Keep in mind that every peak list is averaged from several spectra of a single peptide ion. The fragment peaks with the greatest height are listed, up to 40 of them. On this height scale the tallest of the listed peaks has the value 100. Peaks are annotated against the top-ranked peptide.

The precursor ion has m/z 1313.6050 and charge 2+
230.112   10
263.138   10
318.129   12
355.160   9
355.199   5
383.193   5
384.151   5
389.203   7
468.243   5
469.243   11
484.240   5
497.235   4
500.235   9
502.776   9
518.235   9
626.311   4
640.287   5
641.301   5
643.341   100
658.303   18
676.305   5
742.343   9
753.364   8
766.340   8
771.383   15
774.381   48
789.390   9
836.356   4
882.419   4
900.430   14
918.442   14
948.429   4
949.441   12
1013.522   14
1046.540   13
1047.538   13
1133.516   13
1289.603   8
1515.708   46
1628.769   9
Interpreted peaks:
m/z 643.341: y6
m/z 774.381: y7 +M
m/z 1133.516: y10 +EMV
m/z 1289.603: y12 +GV
m/z 1515.708: y14 +PE
m/z 1628.769: y15 +L
m/z 318.129: b3 +TTD
m/z 518.235: b5 +VT
m/z 676.305: b7 +GT
m/z 789.390: b8 +I
m/z 626.311: y6-17
m/z 500.235: b5-18
m/z 658.303: b7-18
m/z 771.383: b8-18
m/z 383.193: PEGV internal
m/z 384.151: PGDN internal
m/z 497.235: PGDNI internal
Best candidate: TTDVTGTIE[+79.9663]LPEGVEMVMPGDNIK
How sure: 90%
Theoretical neutral mass: 2625.1955 Da
Bond coverage: 10 of 23
Residues whose order the peaks leave open: T1-D3, V4-T5, G6-T7, P11-E12, G13-V14, E15-V17, P19-K24

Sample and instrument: This sample is of Escherichia coli origin. Peptides were fragmented with HCD.